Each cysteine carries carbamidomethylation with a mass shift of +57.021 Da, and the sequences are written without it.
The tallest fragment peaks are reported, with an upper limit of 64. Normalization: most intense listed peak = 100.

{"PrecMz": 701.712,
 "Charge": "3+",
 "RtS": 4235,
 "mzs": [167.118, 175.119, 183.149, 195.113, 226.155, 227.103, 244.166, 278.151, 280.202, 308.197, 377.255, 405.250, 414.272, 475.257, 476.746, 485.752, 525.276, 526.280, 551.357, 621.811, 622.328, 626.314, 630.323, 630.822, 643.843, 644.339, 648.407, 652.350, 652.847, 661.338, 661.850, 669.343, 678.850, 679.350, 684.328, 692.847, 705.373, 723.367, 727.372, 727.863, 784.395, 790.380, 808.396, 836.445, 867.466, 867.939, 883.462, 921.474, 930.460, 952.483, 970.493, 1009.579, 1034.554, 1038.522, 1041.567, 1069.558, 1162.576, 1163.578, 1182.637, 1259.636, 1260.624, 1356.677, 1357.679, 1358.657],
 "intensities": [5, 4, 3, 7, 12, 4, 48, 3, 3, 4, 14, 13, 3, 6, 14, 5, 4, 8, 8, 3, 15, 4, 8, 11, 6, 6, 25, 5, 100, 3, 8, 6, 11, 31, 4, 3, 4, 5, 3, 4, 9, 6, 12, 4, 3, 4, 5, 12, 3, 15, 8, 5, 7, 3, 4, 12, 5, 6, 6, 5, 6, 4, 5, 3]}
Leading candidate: NSDRTPLVSVLLEGPPHSGK
P(correct): 90%
PTMs: none
Calculated monoisotopic mass: 2102.1120 Da
Taxon: Mus musculus
Measured neutral mass: 2102.114 Da
Residues whose order the peaks leave open: N1-L7, P16-K20
Assigned peaks:
- b9-H2O 2+, 476.746
- b9 2+, 485.752
- y5, 525.276
- b10-H2O 2+, 526.280
- y6, 622.328
- y7-H2O, 661.338
- y7, 679.350
- b7, 784.395
- y8-H2O, 790.380
- y8, 808.396
- b8, 883.462
- y9, 921.474
- b9-H2O, 952.483
- b9, 970.493
- y10, 1034.554
- a10, 1041.567
- b10, 1069.558
- b11, 1182.637

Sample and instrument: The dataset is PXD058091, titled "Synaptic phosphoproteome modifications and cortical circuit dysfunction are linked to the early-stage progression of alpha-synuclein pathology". organism=Mus musculus. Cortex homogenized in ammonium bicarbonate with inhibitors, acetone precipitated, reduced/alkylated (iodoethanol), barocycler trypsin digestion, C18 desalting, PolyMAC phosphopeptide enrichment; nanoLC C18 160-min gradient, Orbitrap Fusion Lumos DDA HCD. Proteins were digested with trypsin. Recorded with HCD fragmentation (instrument: Orbitrap Fusion Lumos).